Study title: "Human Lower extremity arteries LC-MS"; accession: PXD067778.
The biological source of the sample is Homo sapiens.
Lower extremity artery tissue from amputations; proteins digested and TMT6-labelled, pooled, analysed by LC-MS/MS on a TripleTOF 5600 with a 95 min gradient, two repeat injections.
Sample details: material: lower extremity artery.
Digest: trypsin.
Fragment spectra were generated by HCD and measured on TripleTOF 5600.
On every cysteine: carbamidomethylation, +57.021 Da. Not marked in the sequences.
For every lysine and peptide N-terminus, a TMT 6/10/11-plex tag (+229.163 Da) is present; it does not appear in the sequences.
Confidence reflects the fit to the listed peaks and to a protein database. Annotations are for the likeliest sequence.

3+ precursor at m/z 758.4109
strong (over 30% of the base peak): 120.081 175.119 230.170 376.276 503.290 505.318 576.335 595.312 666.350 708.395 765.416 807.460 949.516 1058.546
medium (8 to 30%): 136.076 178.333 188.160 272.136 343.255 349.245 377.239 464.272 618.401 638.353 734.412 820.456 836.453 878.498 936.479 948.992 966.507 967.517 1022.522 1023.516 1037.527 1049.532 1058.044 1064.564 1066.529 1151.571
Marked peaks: 175.12 is y1 +R; 503.29 is y4 +TLN; 948.99 is y18++; 377.24 is b1 +F; 464.27 is b2 +S; 595.31 is b3 +M; 708.40 is b4 +L; 807.46 is b5 +V; 878.50 is b6 +A; 272.14 is y2-NH3; 1066.53 is y10-NH3; 349.25 is a1; 120.08 is Imm-F; 230.17 is cleaved tag
Proposed peptide: FSMLVAAIQSAGLTETLNR plus a sodium ion in place of a proton (+21.982 Da), site not determined (prob. 40%) or something else (prob. 60%)